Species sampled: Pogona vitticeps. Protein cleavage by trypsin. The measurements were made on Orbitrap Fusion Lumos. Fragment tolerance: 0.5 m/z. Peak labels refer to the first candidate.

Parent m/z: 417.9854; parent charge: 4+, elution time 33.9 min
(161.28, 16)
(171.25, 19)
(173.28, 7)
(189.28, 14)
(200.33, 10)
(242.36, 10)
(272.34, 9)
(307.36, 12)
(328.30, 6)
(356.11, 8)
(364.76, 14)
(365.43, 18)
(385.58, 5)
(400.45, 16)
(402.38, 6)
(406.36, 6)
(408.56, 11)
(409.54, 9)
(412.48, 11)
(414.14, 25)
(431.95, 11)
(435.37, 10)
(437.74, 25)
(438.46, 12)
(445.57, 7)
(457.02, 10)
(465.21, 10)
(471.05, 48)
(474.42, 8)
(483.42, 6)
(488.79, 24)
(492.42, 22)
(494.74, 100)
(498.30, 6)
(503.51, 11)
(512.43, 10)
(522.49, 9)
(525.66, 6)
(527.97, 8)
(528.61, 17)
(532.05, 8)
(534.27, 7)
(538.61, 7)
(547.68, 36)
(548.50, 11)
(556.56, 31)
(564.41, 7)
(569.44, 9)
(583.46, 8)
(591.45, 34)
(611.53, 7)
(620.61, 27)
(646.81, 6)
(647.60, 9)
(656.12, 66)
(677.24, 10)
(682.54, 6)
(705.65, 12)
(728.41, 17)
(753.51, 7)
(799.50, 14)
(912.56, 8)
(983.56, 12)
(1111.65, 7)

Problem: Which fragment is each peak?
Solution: 161.28 (a2); 171.25 (b2-H2O); 189.28 (b2); 307.36 (y2); 364.76 (y6 2+); 400.45 (y7 2+); 402.38 (a5); 412.48 (b13 3+ or b5-H2O); 435.37 (y3); 437.74 (y12 3+); 457.02 (y8 2+); 471.05 (y13 3+ or b10 2+); 492.42 (y9 2+); 494.74 (y14 3+); 534.27 (y4); 556.56 (y10 2+); 591.45 (y5); 620.61 (y11 2+); 656.12 (y12 2+); 705.65 (y13 2+); 728.41 (y6); 799.50 (y7); 912.56 (y8); 983.56 (y9); 1111.65 (y10)

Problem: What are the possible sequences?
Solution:
1) STAVAKQALAHGVKC(+57.02)K: confident, 99%